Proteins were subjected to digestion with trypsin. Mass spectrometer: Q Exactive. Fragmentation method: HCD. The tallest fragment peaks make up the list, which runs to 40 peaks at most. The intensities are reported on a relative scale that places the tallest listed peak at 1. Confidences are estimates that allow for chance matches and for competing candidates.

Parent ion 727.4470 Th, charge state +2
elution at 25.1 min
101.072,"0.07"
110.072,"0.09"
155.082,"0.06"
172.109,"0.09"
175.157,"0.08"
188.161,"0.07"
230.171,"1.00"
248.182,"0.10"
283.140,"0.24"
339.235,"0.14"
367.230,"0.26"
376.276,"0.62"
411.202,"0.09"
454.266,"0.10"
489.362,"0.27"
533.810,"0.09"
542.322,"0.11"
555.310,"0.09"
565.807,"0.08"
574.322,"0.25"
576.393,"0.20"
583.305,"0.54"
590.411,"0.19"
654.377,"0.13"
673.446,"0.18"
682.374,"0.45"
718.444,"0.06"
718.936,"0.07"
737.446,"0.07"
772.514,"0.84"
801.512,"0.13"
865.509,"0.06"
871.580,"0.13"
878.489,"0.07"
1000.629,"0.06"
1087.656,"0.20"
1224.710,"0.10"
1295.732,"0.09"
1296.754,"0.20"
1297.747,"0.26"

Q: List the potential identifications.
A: (tmt)-HSEVPVSLK(tmt) (firm)

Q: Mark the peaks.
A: 230.171 is whole tag; 772.514 is y5; 376.276 is y1; 583.305 is b3; 682.374 is b4; 489.362 is y2; 367.230 is b1; 1087.656 is y8; 576.393 is y3; 339.235 is a1; 871.580 is y6; 654.377 is a4; 454.266 is b2; 110.072 is imm(H); 555.310 is a3; 878.489 is b6; 718.936 is precursor-NH3++; 718.444 is precursor-H2O++; 1000.629 is y7

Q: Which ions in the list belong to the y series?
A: y1, y2, y3, y5, y6, y7 and y8.